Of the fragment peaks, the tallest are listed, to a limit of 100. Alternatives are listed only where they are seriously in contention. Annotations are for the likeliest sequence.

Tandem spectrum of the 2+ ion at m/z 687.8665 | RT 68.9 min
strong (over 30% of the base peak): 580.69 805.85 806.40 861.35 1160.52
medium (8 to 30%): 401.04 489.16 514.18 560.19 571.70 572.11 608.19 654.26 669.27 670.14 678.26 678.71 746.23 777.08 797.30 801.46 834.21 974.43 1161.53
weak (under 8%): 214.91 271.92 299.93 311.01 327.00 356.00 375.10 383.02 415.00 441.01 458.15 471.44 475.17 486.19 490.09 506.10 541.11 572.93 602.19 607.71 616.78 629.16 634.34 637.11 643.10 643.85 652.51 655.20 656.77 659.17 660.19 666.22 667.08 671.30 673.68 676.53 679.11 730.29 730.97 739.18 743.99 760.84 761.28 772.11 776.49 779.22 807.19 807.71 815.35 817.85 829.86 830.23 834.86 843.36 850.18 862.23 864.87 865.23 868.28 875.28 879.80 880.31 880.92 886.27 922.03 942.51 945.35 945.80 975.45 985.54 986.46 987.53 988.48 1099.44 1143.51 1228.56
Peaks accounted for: 375.10 = y3, 383.02 = b3-H2O, 401.04 = b3, 486.19 = a4, 489.16 = y4, 490.09 = y4 isotope, 514.18 = b4, 560.19 = y5, 571.70 = y10-H2O(2+), 580.69 = y10(2+), 629.16 = b5, 659.17 = y6, 678.71 = precursor-H2O(2+), 746.23 = y7, 797.30 = b7-H2O, 815.35 = b7, 843.36 = y8-H2O, 861.35 = y8, 862.23 = y8 isotope, 868.28 = b8-H2O, 886.27 = b8, 974.43 = y9, 975.45 = y9 isotope, 1099.44 = b10, 1143.51 = y10-NH3, 1160.52 = y10, 1161.53 = y10 isotope, 1228.56 = b11
Likeliest peptide: TIWIDSVANVEK
How sure: 0.99
Chemical formula: C62H99N15O20
Theoretical neutral mass: 1373.7191 Da
Matched intensity: 48%
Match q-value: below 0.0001
Measured neutral mass: 1373.718 Da
Residues the ladder does not order: T1-I2

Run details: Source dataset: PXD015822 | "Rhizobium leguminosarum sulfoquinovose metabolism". Sample from Rhizobium cf. leguminosarum. Sample details: material: whole cell lysate; treatment: sulfoquinovose. Proteolysis was carried out with trypsin. Fragment spectra were generated by CID and measured on LTQ Orbitrap Elite. Fragment m/z values are accurate only to about 0.5.